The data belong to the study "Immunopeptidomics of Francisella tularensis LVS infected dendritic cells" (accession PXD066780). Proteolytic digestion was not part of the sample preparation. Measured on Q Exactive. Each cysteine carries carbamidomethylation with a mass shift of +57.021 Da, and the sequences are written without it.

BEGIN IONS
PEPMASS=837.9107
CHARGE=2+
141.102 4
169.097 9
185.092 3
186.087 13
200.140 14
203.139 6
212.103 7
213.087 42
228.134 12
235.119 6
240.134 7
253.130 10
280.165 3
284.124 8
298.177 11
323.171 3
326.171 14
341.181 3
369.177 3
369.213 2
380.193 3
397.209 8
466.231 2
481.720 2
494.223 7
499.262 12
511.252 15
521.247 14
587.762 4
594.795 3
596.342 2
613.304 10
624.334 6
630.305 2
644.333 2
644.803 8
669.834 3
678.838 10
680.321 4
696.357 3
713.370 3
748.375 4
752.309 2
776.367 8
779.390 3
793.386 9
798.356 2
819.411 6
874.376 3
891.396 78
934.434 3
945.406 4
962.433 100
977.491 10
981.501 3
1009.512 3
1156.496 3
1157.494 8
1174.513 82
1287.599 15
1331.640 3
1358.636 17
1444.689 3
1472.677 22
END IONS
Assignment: NRLDNYDAPDIANIA, probability 99%
PTMs: none | Calculated mass: 1673.8009 Da | Precursor mass error: +3.5 ppm | Explained intensity: 80% | Cleavages seen: 10 of 14 | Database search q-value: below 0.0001 | Observed mass: 1673.807 Da
Identified fragments: {"y2": 203.14, "b4": 499.26, "b5": 613.30, "b6": 776.37, "b7": 891.40, "b8": 962.43, "b8 2+": 481.72, "b10": 1174.51, "b10 2+": 587.76, "b11": 1287.60, "b12": 1358.64, "b13": 1472.68, "b14 2+": 793.39, "y7-NH3": 696.36, "b7-NH3": 874.38, "b8-NH3": 945.41, "b9-H2O 2+": 521.25, "b10-H2O": 1156.50, "b10-NH3": 1157.49, "a6": 748.38, "a8": 934.43, "a13": 1444.69, "int(AP-CO)": 141.10, "int(AP)": 169.10, "int(PD-CO)": 185.09, "int(AN)": 186.09, "int(NI-CO)": 200.14, "int(PD)": 213.09, "int(NI)": 228.13, "int(DAP)": 284.12, "int(PDI)": 326.17, "int(APDI)": 397.21, "int(PDIAN)": 511.25, "int(PDIANI)": 624.33}